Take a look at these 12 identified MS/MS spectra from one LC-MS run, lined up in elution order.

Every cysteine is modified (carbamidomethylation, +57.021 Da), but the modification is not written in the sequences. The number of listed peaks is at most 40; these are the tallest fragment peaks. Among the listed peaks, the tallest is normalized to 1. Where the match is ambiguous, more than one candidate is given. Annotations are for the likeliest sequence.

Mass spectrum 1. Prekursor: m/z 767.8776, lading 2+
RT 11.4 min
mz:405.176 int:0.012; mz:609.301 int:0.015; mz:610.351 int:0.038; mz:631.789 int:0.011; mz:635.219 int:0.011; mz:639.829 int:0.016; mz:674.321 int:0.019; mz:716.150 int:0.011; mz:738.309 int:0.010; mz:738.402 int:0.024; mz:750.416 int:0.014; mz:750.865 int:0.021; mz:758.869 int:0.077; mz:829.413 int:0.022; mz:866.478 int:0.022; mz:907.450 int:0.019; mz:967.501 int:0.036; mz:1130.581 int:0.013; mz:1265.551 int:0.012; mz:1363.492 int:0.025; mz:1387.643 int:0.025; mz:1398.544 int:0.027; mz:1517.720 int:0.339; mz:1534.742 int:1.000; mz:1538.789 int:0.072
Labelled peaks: precursor at 1534.74, precursor-H2O^2 at 758.87, y5 at 610.35, y8 at 967.50, y6 at 738.40, y9 at 1130.58, b3 at 405.18
Suggested sequence: QEFYTQQHNLAR 90%

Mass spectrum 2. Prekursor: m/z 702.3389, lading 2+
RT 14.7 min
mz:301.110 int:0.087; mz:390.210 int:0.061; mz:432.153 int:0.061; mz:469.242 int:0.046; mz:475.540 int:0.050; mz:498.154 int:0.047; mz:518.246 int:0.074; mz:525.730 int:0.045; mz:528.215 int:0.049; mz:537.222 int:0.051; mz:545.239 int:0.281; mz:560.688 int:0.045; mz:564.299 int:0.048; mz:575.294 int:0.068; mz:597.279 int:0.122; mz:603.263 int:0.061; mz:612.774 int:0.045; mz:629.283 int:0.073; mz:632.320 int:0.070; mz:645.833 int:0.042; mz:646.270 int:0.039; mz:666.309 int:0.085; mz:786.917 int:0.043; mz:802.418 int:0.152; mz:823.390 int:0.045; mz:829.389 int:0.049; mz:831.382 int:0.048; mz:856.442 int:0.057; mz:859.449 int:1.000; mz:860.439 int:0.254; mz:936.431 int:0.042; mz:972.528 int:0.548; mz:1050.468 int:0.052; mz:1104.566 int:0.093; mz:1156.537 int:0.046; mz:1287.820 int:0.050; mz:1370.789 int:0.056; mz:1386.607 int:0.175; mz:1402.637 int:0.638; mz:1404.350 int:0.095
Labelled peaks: y9 at 859.45, y10 at 972.53, b5 at 545.24, y8 at 802.42, b3 at 301.11, y5 at 575.29, y3 at 390.21, b4 at 432.15, b5-NH3 at 528.22, b9 at 829.39
Suggested sequence: DGQMIGVGAGQQSR 90%

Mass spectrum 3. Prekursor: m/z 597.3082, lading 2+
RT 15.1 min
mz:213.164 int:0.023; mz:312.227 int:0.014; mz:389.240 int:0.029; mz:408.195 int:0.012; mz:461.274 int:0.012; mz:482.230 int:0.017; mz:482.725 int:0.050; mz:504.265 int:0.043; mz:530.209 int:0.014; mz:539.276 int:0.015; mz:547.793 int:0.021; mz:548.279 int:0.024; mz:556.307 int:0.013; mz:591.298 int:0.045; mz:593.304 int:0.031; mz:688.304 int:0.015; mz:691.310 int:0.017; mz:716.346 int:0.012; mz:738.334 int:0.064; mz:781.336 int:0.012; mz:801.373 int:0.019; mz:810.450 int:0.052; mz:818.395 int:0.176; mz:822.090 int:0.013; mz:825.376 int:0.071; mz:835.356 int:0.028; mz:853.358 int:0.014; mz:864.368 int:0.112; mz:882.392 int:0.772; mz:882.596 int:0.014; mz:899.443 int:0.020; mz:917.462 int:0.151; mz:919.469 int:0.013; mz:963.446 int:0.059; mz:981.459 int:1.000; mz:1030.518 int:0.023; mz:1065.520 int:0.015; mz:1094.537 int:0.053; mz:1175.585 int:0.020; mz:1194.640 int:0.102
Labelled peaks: y9 at 981.46, y8 at 882.39, y8-CH4SO at 818.40, y9-CH4SO at 917.46, y8-H2O at 864.37, y7 at 825.38, y6 at 738.33, y9-H2O at 963.45, y10 at 1094.54, y9-NH3^2 at 482.73, y5 at 591.30, y4 at 504.27, y3 at 389.24, b2 at 213.16, y9-H2O^2 at 482.23, b3 at 312.23
Suggested sequence: VLVGSM(ox)SDLEK 99%

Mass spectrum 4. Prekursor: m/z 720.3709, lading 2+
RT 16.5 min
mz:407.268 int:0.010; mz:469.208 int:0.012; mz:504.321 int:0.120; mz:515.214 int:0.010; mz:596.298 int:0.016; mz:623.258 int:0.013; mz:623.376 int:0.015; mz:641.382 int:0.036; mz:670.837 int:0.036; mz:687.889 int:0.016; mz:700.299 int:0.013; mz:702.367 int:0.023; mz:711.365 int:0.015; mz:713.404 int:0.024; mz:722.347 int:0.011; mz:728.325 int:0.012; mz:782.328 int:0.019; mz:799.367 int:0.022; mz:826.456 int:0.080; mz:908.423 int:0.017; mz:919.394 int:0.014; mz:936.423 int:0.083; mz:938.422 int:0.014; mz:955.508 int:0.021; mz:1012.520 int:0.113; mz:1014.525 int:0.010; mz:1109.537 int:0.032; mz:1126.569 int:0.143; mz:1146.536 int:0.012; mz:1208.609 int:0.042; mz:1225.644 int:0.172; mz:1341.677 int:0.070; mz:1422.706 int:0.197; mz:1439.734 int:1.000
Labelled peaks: precursor at 1439.73, y11 at 1225.64, y10 at 1126.57, y4 at 504.32, y9 at 1012.52, b9 at 936.42, y7 at 826.46, y11-NH3 at 1208.61, y5 at 641.38, y12^2 at 670.84, y10-NH3 at 1109.54, b8 at 799.37, y8 at 955.51, b8-NH3 at 782.33, a9 at 908.42, precursor-H2O^2 at 711.37, b9-NH3 at 919.39, b7 at 728.33, y3 at 407.27
Suggested sequence: VDVNGENAHPLFK 99%

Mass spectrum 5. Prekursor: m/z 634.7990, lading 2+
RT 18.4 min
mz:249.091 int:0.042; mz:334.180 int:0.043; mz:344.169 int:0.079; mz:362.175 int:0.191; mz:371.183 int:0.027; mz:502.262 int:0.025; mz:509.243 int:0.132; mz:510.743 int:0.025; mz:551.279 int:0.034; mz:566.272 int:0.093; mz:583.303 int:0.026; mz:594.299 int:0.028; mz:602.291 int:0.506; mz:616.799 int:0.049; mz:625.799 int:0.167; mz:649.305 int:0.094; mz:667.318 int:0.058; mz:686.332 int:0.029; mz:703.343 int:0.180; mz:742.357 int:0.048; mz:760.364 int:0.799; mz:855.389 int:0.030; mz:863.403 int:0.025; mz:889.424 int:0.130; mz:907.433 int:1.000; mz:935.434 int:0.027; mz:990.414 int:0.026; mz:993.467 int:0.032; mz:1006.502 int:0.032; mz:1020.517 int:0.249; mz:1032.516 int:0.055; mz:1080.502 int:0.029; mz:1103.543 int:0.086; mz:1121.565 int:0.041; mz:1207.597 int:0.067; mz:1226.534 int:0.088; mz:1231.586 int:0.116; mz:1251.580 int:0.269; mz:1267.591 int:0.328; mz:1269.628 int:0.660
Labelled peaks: y8 at 907.43, y7 at 760.36, y5 at 602.29, y9 at 1020.52, b3 at 362.18, y6 at 703.34, precursor-H2O^2 at 625.80, b4 at 509.24, y8-H2O at 889.42, b6-H2O at 649.31, b5 at 566.27, y10-H2O at 1103.54, b3-H2O at 344.17, b6 at 667.32, y7-H2O at 742.36, a3 at 334.18, b2 at 249.09, y10 at 1121.57, b9-NH3 at 990.41
Suggested sequence: M(ox)TLFGTPQDSR 99%

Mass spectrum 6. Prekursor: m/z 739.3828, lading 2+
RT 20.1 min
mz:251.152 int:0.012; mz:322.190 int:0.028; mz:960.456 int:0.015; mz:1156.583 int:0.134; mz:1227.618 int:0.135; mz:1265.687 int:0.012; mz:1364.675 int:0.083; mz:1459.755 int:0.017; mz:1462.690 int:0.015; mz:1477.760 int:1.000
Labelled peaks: precursor at 1477.76, y10 at 1227.62, y9 at 1156.58, y11 at 1364.68, b3 at 322.19, y7 at 960.46, b2 at 251.15
Suggested sequence: IHAPVNWQVEER 90%

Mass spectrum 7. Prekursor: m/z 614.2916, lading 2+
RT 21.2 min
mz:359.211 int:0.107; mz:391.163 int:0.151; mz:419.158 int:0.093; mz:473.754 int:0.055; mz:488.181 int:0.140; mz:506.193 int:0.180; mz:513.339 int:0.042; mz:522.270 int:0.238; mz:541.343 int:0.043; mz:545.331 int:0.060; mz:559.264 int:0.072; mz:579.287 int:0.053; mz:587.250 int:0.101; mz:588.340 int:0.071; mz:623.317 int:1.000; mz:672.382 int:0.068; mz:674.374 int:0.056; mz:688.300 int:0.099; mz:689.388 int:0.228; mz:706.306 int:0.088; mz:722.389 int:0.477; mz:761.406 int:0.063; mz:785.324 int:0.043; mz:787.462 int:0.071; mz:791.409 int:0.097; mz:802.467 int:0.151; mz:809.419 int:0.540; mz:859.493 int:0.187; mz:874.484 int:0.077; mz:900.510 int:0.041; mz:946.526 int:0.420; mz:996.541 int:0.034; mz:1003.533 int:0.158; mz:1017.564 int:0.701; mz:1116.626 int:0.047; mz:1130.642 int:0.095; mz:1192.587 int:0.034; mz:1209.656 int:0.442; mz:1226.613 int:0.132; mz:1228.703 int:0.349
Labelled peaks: y5 at 623.32, y7 at 809.42, y6 at 722.39, y4 at 522.27, b5 at 506.19, a4 at 391.16, b5-H2O at 488.18, b6-H2O at 587.25, b7-H2O at 688.30, y7-H2O at 791.41, b4 at 419.16, b7 at 706.31
Suggested sequence: (pyro)-QSGYSVTYSPR 90%

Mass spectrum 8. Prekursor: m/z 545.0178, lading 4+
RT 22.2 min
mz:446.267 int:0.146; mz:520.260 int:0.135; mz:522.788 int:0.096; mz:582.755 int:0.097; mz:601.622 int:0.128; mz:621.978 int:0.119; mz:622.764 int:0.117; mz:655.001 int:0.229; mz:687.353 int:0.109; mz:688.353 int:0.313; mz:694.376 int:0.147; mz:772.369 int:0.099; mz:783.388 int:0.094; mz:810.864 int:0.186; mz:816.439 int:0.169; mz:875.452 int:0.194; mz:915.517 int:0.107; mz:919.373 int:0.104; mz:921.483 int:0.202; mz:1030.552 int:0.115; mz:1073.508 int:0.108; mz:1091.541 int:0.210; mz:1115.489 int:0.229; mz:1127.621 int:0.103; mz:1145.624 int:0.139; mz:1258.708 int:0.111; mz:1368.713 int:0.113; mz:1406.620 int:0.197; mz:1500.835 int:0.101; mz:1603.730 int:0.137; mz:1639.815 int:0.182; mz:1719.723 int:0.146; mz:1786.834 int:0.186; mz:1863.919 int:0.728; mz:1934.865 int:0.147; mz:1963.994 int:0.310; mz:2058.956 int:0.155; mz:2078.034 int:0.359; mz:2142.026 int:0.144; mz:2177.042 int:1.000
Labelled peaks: precursor at 2177.04, y16 at 1863.92, y18 at 2078.03, y6 at 688.35, y17^3 at 655.00, b10-H2O at 1115.49, y14 at 1639.82, y7 at 816.44, b15 at 1719.72, y10 at 1145.62, y18^4 at 520.26, y16^3 at 621.98, b11-H2O^2 at 622.76, y11 at 1258.71, y12^2 at 687.35, y8 at 915.52, b8 at 919.37, y10-H2O at 1127.62, y9^2 at 522.79
Suggested sequence: (ac)-GDVSHHEDITEVKDDLTPK 99%

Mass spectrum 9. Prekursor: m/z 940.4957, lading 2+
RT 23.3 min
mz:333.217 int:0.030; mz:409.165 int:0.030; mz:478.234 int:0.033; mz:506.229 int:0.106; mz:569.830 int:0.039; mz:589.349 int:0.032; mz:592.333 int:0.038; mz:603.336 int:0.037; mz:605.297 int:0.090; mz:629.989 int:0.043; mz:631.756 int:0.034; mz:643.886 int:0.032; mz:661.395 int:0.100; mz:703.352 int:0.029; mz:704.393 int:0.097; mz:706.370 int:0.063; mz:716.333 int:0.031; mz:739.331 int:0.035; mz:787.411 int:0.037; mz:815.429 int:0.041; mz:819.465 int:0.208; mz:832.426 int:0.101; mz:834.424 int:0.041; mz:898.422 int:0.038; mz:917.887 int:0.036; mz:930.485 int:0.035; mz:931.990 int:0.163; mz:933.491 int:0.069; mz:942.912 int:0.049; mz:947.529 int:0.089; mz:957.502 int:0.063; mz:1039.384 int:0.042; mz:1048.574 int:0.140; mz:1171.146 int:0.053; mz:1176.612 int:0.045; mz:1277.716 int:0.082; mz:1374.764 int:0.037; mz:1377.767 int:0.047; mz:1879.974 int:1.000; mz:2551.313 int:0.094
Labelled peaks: y9 at 819.47, precursor-NH3^2 at 931.99, y11 at 1048.57, b4 at 506.23, b7 at 832.43, y7 at 661.40, b5 at 605.30, y10 at 947.53, y14 at 1374.76, a4 at 478.23, y3 at 333.22
Suggested sequence: YENVVVQTQGTGGITVSK 90%

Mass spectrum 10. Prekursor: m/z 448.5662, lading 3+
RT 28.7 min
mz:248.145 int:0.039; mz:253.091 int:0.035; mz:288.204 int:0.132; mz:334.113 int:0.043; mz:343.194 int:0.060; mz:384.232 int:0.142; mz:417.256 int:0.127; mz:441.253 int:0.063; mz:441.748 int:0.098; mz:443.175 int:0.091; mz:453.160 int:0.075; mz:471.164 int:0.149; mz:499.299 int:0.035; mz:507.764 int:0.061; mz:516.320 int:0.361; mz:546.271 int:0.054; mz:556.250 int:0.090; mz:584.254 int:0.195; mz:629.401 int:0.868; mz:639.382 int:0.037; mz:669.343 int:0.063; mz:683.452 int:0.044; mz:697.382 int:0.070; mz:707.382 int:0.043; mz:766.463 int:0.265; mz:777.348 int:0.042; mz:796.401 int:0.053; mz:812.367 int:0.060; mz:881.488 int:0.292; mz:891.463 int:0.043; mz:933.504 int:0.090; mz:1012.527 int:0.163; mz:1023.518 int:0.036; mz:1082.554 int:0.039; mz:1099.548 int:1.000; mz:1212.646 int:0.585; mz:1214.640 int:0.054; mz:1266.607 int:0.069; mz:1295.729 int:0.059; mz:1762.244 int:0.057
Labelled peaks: y9 at 1099.55, y5 at 629.40, y10 at 1212.65, y4 at 516.32, y7 at 881.49, y6 at 766.46, y8 at 1012.53, int(SMDH) at 471.16, y2 at 288.20, y7^2 at 441.25
Suggested sequence: MLSMDHIVEIR 99%

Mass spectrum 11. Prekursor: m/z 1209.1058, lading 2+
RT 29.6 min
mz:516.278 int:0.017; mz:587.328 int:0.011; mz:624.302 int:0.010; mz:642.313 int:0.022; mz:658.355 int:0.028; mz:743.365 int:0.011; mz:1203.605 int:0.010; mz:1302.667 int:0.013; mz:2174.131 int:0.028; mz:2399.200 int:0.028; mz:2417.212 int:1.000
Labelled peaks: precursor at 2417.21, y7 at 658.36, y22 at 2174.13, b7 at 642.31, y5 at 516.28, y13 at 1302.67, y6 at 587.33, b8 at 743.37, y12 at 1203.61, b7-H2O at 624.30
Suggested sequence: GDAPTTVTATTVVEETSVAASPQGK 90%

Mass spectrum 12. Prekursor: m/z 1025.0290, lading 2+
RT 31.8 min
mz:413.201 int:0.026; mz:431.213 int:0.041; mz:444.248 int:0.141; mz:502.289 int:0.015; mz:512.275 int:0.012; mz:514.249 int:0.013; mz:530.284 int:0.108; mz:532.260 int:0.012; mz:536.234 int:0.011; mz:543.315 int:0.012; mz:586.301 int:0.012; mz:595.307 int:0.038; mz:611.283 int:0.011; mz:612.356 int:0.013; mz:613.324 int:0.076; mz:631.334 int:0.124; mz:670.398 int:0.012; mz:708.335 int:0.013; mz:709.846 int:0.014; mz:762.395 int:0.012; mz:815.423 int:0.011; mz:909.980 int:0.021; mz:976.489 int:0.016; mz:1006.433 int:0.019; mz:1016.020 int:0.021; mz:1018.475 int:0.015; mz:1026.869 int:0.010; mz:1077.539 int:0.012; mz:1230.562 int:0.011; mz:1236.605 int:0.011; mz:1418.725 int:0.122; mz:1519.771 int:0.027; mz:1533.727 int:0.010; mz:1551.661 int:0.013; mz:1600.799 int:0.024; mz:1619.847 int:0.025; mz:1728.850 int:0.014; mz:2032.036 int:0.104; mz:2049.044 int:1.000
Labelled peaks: precursor at 2049.04, y4 at 444.25, b6 at 631.33, y14 at 1418.73, b5 at 530.28, b6-H2O at 613.32, b4 at 431.21, y15 at 1519.77, b4-H2O at 413.20, y18^2 at 909.98, precursor-H2O^2 at 1016.02, a5 at 502.29, b5-H2O at 512.28, y5 at 543.32
Suggested sequence: TETVVTPTGDSFTGLVPAEK 90%

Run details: The sample was prepared from Phytophthora nicotianae. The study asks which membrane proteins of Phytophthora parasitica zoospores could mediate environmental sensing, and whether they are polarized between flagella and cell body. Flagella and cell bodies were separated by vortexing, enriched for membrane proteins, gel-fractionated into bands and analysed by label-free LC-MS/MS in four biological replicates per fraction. The sample: material: zoospore flagella membrane fraction; time: zoospore stage; medium: V8 liquid medium, then 2% water agar for 7 days, zoospores released in water; extract: membrane-enriched (Mem-PER), SDS-PAGE gel band in-gel tryptic digest. Protease: trypsin. Spectra from timsTOF Pro.